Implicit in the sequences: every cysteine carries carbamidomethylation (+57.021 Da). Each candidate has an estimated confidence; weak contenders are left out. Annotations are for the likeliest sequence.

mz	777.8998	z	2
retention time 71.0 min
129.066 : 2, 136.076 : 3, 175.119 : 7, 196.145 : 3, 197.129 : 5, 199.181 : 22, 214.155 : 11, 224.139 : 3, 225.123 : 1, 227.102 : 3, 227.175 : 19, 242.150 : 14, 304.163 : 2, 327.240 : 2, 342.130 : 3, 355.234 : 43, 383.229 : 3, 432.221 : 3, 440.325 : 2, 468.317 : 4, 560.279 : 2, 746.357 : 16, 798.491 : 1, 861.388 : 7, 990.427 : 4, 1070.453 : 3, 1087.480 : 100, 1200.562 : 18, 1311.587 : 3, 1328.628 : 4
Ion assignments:
y1 175.119
a2 199.181
internal LQ-CO 214.155
internal PE 227.102
b2 227.175
internal LQ 242.150
y2 304.163
a3 327.240
internal PED 342.130
b3 355.234
y3 432.221
a4 440.325
b4 468.317
y4 560.279
y5 746.357
y6 861.388
y7 990.427
y8-NH3 1070.453
y8 1087.480
y9 1200.562
y10-NH3 1311.587
y10 1328.628
Suggested sequence: LLQLPEDWQQER
Certainty: secure, 99%
Other candidates: -
Calculated mass: 1553.7838 Da | Precursor mass error: +0.8 ppm | Matched intensity: 93% | Protein: Bifunctional phosphoribosylaminoimidazolecarboxamide formyltransferase/IMP cyclohydrolase (purH, A0ACD4B8Z2) | Measured neutral mass: 1553.785 Da | Residues the ladder does not order: none

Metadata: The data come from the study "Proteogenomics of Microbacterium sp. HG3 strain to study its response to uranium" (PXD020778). Sample from Microbacterium sp. Proteins were cut into peptides with trypsin. Instrument | Q Exactive HF.